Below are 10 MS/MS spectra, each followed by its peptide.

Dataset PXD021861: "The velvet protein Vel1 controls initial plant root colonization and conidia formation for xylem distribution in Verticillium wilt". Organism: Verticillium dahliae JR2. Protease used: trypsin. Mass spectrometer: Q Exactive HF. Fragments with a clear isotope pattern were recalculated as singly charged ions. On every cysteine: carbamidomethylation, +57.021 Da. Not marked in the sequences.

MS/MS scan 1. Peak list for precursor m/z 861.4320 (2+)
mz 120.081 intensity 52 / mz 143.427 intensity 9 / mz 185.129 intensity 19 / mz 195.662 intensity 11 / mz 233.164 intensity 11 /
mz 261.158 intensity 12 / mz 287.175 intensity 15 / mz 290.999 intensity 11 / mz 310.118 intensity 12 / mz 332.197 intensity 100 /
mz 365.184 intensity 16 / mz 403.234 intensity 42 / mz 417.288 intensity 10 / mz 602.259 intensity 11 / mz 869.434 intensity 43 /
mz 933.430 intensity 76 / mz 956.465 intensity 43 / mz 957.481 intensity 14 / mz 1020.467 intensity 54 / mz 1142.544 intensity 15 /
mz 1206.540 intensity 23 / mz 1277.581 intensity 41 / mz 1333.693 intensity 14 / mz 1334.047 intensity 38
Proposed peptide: IAFIAWSPDDAGIM[+15.9949]AK (90%)
Modifications: oxidation on M14
Identified fragments:
mz,ion
120.081,imm. F
185.129,b2
233.164,internal FI-CO
261.158,internal FI
332.197,b3
365.184,y3
403.234,internal AFIA
869.434,y9-CH4SO
933.430,y9
956.465,y10-CH4SO
1020.467,y10
1142.544,y11-CH4SO
1206.540,y11
1277.581,y12

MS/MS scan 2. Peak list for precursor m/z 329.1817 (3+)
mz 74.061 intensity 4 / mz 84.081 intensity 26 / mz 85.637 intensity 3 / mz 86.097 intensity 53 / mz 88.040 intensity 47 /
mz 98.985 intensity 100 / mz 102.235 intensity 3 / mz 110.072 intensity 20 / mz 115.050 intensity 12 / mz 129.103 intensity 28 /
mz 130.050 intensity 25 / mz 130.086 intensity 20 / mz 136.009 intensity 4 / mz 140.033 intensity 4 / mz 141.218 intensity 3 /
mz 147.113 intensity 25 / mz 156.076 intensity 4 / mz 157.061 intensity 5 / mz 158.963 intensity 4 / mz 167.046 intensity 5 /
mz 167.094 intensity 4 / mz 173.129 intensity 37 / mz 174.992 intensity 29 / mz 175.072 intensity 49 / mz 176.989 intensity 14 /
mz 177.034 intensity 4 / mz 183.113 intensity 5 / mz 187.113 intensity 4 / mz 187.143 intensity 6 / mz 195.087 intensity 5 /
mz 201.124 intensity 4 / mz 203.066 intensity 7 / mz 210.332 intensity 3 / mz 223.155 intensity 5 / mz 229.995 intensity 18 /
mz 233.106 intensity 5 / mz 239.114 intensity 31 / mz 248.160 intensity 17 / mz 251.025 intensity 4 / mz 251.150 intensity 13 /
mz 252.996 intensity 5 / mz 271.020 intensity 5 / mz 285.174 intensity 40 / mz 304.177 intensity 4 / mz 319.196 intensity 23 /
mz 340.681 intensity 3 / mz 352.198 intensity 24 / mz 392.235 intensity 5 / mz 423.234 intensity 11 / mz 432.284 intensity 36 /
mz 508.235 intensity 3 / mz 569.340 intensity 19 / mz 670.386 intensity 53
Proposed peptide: DSLTHIATK (99%)
Modifications: none
Identified fragments:
mz,ion
74.061,y1 2+
84.081,imm. K-NH3
86.097,imm. L/I
88.040,a1
110.072,imm. H
129.103,y1-H2O
130.086,y1-NH3
147.113,y1
173.129,internal SL-CO
175.072,a2
183.113,internal SL-H2O
201.124,internal SL
203.066,b2
223.155,internal HI-CO
239.114,internal TH
248.160,y2
251.150,internal HI
285.174,y5 2+
319.196,y3
352.198,internal LTH
392.235,y7 2+
423.234,internal THIA
432.284,y4
569.340,y5
670.386,y6

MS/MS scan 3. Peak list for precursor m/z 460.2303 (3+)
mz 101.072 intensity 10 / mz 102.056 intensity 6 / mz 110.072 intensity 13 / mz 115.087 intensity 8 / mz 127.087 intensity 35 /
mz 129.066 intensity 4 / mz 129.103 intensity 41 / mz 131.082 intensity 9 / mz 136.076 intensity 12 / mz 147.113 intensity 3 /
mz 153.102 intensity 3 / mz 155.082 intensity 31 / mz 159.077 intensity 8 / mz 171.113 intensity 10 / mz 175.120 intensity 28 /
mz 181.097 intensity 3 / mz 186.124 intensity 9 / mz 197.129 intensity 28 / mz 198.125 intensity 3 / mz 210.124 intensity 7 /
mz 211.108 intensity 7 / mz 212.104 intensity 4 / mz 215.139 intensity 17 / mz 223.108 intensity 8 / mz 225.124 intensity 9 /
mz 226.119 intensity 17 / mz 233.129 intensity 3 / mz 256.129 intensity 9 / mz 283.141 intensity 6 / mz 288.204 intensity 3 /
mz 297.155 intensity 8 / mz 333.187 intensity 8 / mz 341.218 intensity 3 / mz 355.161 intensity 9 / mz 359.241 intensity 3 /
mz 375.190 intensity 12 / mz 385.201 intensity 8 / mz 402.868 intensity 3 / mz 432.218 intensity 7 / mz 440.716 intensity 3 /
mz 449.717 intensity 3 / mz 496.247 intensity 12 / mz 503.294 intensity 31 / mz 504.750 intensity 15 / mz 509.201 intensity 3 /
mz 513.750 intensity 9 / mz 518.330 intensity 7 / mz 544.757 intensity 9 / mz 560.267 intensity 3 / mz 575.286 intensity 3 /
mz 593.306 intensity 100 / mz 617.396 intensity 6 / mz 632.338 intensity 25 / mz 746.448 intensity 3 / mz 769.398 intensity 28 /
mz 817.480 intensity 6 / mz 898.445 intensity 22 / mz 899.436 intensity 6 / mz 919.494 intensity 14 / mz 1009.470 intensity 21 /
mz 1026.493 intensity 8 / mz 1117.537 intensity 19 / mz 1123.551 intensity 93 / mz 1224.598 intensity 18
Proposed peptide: GPTPQEHEGSALR (99%)
Modifications: none
Identified fragments:
mz,ion
101.072,imm. Q
102.056,imm. E
110.072,imm. H
127.087,a2
131.082,internal SA-CO
155.082,b2
159.077,internal SA
175.120,y1
198.125,internal PQ-CO
226.119,internal PQ
256.129,b3
288.204,y2
355.161,internal PQE
359.241,y3
375.190,y10 3+
385.201,y7 2+
440.716,y8-H2O 2+
503.294,y5
504.750,y9-H2O 2+
513.750,y9 2+
632.338,y6
769.398,y7
898.445,y8
1009.470,y9-NH3
1026.493,y9
1123.551,y10
1224.598,y11

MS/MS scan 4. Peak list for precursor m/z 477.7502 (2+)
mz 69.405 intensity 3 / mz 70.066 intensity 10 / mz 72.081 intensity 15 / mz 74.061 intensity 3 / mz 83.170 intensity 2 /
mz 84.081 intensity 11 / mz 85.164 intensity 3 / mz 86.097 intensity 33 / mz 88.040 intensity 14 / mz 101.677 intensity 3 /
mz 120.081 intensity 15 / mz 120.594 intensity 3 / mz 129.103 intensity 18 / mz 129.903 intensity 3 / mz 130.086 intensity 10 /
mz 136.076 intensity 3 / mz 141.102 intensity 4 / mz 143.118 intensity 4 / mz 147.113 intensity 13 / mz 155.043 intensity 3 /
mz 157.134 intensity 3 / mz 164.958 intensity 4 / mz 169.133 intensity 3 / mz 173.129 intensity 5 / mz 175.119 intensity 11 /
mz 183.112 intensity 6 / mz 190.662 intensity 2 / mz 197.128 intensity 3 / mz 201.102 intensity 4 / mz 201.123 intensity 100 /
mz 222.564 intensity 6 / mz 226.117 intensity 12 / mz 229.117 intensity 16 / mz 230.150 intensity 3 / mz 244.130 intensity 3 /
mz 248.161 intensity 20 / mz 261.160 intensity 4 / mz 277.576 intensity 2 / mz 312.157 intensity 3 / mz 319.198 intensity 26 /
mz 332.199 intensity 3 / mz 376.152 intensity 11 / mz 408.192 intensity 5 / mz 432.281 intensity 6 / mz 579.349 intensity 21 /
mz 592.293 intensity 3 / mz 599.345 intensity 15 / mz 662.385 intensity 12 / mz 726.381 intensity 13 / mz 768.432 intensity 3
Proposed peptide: DLM[+15.9949]FIATK (99%)
Modifications: oxidation on M3
Identified fragments:
mz,ion
74.061,imm. T
84.081,imm. K-NH3
86.097,imm. L/I
88.040,a1
120.081,imm. F
129.103,y1-H2O
130.086,y1-NH3
147.113,y1
201.123,a2
229.117,b2
230.150,y2-H2O
248.161,y2
261.160,internal FI
312.157,b3-CH4SO
319.198,y3
332.199,internal FIA
376.152,b3
408.192,internal LM[+15.9949]F
432.281,y4
579.349,y5
662.385,y6-CH4SO
726.381,y6

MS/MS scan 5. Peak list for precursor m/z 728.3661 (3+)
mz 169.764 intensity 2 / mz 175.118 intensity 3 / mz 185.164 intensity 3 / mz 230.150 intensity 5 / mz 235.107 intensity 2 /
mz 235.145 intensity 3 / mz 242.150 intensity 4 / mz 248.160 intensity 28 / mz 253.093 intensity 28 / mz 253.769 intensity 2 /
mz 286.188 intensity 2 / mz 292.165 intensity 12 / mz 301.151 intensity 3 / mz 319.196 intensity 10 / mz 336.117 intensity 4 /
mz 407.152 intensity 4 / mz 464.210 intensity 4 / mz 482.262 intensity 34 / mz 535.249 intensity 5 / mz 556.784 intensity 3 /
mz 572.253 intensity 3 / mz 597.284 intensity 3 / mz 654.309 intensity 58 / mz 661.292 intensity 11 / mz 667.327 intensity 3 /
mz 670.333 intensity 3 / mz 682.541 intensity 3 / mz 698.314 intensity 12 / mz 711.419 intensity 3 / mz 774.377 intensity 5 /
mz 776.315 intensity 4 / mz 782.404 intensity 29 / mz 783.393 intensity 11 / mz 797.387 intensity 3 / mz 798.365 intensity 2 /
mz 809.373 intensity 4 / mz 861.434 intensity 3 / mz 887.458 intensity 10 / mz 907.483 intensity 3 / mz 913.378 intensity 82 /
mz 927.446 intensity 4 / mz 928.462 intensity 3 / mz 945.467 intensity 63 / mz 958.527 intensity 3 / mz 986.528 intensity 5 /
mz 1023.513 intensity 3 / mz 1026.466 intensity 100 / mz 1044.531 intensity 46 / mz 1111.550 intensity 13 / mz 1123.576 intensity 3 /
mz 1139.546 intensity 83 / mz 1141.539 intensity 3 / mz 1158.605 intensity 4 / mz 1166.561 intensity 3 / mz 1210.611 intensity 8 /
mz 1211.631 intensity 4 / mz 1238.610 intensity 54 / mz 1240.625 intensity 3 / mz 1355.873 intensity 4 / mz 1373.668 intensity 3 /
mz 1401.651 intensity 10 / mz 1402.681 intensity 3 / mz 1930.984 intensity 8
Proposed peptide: HDYRPEDLIVYKGDYATK (99%)
Modifications: none
Identified fragments:
mz,ion
230.150,y2-H2O
235.107,internal YA
248.160,y2
253.093,b2
292.165,internal YK
301.151,internal KGD
319.196,y3
336.117,internal GDY
464.210,internal YKGD
482.262,y4
572.253,b4
597.284,y5
654.309,y6
782.404,y7
798.365,b6
913.378,b7
927.446,y8-H2O
945.467,y8
1023.513,y17 2+
1026.466,b8
1044.531,y9
1111.550,a9
1139.546,b9
1238.610,b10
1930.984,y16

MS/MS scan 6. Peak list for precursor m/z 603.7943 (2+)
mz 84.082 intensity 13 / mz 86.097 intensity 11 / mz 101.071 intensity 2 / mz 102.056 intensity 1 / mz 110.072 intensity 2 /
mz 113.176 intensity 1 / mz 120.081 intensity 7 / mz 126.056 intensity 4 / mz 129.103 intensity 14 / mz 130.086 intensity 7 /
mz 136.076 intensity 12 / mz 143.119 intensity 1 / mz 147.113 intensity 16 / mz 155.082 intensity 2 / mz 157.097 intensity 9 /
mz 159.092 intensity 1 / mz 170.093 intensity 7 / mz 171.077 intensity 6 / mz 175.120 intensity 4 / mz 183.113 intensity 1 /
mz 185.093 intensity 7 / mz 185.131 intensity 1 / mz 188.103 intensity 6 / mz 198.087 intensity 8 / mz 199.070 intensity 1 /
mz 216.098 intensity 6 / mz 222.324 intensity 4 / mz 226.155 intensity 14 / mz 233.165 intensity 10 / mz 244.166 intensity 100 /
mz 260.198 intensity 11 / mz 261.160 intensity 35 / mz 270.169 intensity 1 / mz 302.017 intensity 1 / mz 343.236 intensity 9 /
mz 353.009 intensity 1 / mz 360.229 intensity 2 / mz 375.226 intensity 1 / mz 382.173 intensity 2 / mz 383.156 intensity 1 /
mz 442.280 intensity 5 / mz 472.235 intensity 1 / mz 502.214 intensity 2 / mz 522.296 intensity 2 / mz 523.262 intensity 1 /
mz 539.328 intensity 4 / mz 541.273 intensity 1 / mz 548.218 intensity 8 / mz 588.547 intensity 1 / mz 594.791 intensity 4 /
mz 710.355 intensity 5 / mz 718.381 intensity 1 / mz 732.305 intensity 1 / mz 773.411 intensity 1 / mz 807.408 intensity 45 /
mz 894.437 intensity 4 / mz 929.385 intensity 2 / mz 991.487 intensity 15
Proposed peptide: QSPSPGMFDLK (99%)
Modifications: none
Identified fragments:
mz,ion
84.082,imm. K-NH3
86.097,imm. L/I
101.071,a1
120.081,imm. F
129.103,y1-H2O
130.086,y1-NH3
147.113,y1
188.103,a2
198.087,b2-H2O
199.070,b2-NH3
216.098,b2
260.198,y2
375.226,y3
382.173,b4-H2O
383.156,b4-NH3
522.296,y4
548.218,internal PGMFD
594.791,precursor-H2O 2+
710.355,y6
807.408,y7
894.437,y8
929.385,b9-H2O
991.487,y9

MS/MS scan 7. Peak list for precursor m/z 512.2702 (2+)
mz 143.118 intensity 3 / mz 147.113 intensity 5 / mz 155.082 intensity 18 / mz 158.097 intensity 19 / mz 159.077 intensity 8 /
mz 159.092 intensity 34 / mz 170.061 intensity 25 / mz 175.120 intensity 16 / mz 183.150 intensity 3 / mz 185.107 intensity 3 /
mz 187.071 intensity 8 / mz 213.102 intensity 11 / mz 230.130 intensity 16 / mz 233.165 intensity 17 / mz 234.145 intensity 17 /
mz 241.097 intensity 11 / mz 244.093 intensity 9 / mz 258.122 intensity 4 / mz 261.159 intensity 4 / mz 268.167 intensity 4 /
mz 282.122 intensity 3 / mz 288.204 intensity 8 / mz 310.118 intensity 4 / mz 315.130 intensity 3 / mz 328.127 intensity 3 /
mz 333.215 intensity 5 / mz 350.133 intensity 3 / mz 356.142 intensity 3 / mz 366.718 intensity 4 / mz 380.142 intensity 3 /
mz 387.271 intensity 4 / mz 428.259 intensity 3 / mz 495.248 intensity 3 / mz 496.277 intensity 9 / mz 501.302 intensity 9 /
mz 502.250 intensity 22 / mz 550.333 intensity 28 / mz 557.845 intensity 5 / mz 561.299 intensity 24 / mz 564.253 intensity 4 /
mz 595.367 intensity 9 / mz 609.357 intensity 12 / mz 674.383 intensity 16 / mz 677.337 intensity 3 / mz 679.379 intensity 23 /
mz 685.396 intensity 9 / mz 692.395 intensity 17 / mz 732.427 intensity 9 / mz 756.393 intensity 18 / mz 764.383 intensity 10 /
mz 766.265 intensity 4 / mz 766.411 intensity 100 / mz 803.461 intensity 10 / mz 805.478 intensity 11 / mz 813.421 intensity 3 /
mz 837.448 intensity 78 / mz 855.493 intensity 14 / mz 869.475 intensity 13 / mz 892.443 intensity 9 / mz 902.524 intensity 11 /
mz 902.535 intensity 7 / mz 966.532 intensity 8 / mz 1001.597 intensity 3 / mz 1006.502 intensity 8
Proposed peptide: WASEYVLR (90%)
Modifications: none
Identified fragments:
mz,ion
159.092,imm. W
175.120,y1
230.130,a2
258.122,b2
288.204,y2
387.271,y3
550.333,y4
679.379,y5
766.411,y6
837.448,y7

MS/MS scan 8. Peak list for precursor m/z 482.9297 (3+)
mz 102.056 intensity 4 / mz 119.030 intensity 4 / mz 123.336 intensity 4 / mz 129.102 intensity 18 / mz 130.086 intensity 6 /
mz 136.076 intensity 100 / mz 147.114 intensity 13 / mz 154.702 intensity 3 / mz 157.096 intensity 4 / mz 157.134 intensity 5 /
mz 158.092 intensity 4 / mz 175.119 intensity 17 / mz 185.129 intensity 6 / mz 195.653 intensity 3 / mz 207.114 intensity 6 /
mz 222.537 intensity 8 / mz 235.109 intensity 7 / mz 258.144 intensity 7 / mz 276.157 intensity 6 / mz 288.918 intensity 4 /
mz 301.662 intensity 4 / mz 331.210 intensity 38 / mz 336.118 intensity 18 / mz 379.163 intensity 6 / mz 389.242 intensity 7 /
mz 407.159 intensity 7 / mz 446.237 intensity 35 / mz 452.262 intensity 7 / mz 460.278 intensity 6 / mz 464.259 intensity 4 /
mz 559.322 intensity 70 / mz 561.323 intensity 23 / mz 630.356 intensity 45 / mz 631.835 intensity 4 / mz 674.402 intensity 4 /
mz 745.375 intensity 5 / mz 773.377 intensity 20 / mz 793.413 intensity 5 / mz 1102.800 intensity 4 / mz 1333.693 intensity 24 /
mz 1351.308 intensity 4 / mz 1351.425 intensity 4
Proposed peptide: LADRESTITALEK (99%)
Modifications: none
Identified fragments:
mz,ion
102.056,imm. E
129.102,y1-H2O
130.086,y1-NH3
147.114,y1
157.134,a2
185.129,b2
258.144,y2-H2O
276.157,y2
389.242,y3
460.278,y4
561.323,y5
631.835,y11 2+
674.402,y6
773.377,b7
1333.693,y12

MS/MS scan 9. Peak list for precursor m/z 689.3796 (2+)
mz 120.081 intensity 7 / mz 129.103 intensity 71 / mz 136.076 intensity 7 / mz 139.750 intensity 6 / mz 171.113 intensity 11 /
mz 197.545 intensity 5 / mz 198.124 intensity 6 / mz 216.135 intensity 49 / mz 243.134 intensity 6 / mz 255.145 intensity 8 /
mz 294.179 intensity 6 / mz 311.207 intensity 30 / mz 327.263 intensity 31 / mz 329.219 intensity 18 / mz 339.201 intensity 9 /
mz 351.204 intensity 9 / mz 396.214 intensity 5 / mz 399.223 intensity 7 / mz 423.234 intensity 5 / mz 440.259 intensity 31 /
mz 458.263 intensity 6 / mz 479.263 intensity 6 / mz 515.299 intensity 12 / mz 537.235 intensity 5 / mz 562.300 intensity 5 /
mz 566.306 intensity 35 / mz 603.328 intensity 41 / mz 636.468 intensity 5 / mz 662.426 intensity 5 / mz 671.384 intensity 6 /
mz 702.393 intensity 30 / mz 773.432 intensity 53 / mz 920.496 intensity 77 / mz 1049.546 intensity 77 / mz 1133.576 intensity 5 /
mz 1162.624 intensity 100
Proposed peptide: SKLEFAVYPAPR (99%)
Modifications: none
Identified fragments:
mz,ion
120.081,imm. F
136.076,imm. Y
171.113,internal AV
198.124,b2-H2O
216.135,b2
243.134,internal LE
255.145,y2-NH3
311.207,b3-H2O
329.219,b3
423.234,y4-NH3
440.259,y4
458.263,b4
603.328,y5
702.393,y6
773.432,y7
920.496,y8
1049.546,y9
1162.624,y10

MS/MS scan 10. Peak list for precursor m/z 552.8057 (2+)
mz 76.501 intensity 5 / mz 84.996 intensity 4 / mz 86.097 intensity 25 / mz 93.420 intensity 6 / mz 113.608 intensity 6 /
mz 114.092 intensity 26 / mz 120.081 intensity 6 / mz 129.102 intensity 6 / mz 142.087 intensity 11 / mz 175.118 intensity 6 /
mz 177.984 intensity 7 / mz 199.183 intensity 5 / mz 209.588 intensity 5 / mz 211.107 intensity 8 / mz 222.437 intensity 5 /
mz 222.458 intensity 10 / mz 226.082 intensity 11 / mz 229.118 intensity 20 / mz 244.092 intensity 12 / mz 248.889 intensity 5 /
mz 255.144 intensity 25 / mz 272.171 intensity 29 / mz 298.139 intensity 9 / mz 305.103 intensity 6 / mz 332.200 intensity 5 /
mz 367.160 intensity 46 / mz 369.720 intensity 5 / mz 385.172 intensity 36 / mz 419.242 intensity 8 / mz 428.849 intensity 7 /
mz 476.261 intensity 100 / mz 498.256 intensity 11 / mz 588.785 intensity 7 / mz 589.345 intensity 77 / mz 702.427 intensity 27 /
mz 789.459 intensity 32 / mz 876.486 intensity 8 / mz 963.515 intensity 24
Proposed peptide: [+42.0106]-VSSSILGFPR (99%)
Modifications: acetylation on the N-terminus
Identified fragments:
mz,ion
86.097,imm. L/I
114.092,a1
120.081,imm. F
142.087,b1
175.118,y1
211.107,b2-H2O
229.118,b2
255.144,y2-NH3
272.171,y2
298.139,b3-H2O
385.172,b4-H2O
419.242,y3
476.261,y4
498.256,b5-H2O
589.345,y5
702.427,y6
789.459,y7
876.486,y8
963.515,y9